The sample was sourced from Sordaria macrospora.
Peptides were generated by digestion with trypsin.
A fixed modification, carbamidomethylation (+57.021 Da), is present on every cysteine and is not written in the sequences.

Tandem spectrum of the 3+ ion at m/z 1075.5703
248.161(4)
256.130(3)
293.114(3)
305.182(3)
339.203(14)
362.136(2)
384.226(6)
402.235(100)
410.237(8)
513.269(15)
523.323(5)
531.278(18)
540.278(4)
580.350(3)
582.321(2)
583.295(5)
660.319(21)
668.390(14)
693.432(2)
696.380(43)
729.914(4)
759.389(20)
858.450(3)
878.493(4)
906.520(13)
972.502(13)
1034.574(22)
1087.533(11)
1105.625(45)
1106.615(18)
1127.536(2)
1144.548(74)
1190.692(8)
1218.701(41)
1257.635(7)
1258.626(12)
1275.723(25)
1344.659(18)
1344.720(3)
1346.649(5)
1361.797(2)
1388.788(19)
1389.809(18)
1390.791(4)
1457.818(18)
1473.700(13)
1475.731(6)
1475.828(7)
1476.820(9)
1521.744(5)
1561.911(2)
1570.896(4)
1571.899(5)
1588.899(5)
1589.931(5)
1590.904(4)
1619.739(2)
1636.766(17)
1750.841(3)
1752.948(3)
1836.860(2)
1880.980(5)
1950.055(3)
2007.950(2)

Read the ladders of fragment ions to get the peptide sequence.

At charge 3+, a precursor m/z of 1075.5703 gives a neutral mass of 3223.689 Da.

y series, reading in from the C-terminus, initial value water plus a proton (19.018):
y2 248.161: +229.143 = a gap, perhaps K + T
y3 305.182: +57.021 = G
y4 402.235: +97.053 = P
y5 531.278: +129.043 = E
y6 660.319: +129.041 = E
y7 759.389: +99.070 = V
y8 858.450: +99.061 = V
y9 972.502: +114.052 = N
y10 1087.533: +115.031 = D
y11 1144.548: +57.015 = G
y12 1257.635: +113.087 = L/I
y13 1344.659: +87.024 = S
y14 1473.700: +129.041 = E
y15 1636.766: +163.066 = Y
MH+ exceeds the last y ion by 1587.93, corresponding to residues left unassigned

We read the b series from the N-terminus, starting from a proton (1.007):
b(n) 583.295: +582.288 = residues left unassigned
b(n) 696.380: +113.085 = L/I
b(n) 906.520: +210.140 = a gap, perhaps L/I + P
b(n) 1034.574: +128.054 = Q
b(n) 1105.625: +71.051 = A
b(n) 1218.701: +113.076 = L/I
b(n) 1275.723: +57.022 = G
b(n) 1388.788: +113.065 = L/I
b(n) 1475.828: +87.040 = S
b(n) 1588.899: +113.071 = L/I

What the steps support is <582.288>L<210.140>QALGLSLYESLGDNVVEEPG<229.143>; they leave the rest open. Each L may be isoleucine.

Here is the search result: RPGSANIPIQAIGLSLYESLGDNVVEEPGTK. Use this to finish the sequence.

582.288 = RPGSAN (calculated 582.287)
210.140 = PI (calculated 210.137)
229.143 = TK (calculated 229.143)
Whole peptide: calculated 3223.672 Da, measured 3223.689.

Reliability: near certain
Peaks accounted for:
* 402.24 = y4
* 1144.55 = y11
* 1105.63 = b11
* 696.38 = b7
* 1218.70 = b12
* 1275.72 = b13
* 1034.57 = b10
* 660.32 = y6
* 759.39 = y7
* 1388.79 = b14
* 1457.82 = b15-H2O
* 531.28 = y5
* 1344.66 = y13
* 1636.77 = y15
* 513.27 = y5-H2O
* 339.20 = internal PIQ
* 906.52 = b9
* 972.50 = y9
* 1473.70 = y14
* 1087.53 = y10
* 1476.82 = b15 iso1
* 1257.64 = y12
* 1475.83 = b15
* 384.23 = y4-H2O
* 523.32 = internal PIQAI
* 1571.90 = b16-NH3
* 1588.90 = b16
* 583.30 = b6
* 1570.90 = b16-H2O
* 540.28 = internal PGSANI
* 248.16 = y2
* 729.91 = b15-NH3 2+
* 293.11 = internal YE
* 256.13 = internal PGT
* 858.45 = y8
* 305.18 = y3
* 1950.06 = b19-H2O
* 580.35 = internal PIQAIG
* 1836.86 = y17
* 1619.74 = y15-NH3
* 1127.54 = y11-NH3